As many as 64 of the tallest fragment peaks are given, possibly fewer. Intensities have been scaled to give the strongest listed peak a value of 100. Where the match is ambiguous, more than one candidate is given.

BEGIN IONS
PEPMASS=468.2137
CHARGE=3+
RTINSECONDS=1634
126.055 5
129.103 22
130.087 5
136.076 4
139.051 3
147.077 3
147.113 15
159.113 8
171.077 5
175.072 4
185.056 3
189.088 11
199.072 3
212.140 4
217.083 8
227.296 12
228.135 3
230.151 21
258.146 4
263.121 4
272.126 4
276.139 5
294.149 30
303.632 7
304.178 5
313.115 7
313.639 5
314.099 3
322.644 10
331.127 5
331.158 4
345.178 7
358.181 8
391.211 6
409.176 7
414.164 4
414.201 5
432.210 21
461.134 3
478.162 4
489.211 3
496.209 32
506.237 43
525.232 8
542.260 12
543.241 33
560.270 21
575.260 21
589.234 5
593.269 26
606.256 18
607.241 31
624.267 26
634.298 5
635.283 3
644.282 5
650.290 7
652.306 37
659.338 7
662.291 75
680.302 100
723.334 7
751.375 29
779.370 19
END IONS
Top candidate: RFSDSSVQSDM(+15.99)K
Probability: 0.99
Calculated mass: 1401.6194 Da
Precursor error: -0.1 ppm
Bond coverage: 10 of 11
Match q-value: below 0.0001
Residues whose order the peaks leave open: R1-F2
Ion assignments: y1-H2O (129.103); y1-NH3 (130.087); int SS-CO (147.077); y1 (147.113); int SS (175.072); int VQ (228.135); y2-CH4SO (230.151); y2-H2O (276.139); y2 (294.149); y5-H2O++ (303.632); b2 (304.178); int QSD-H2O (313.115); int QSD (331.127); y3-CH4SO (345.178); b3 (391.211); y3 (409.176); y4-CH4SO (432.210); int QSDM(+15.99) (478.162); b4-NH3 (489.211); y4 (496.209); b4 (506.237); y5-CH4SO (560.270); b5-H2O (575.260); b5 (593.269); y5-H2O (606.256); y5-NH3 (607.241); y5 (624.267); a6 (652.306); y6-CH4SO (659.338); b6-H2O (662.291); b6 (680.302); y6 (723.334); a7 (751.375); b7 (779.370)

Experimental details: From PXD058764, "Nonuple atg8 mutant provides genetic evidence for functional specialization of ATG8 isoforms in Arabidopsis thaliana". Material from Arabidopsis thaliana was analysed. Protease used: trypsin. MS2 spectra: HCD, acquired on Orbitrap Exploris 480.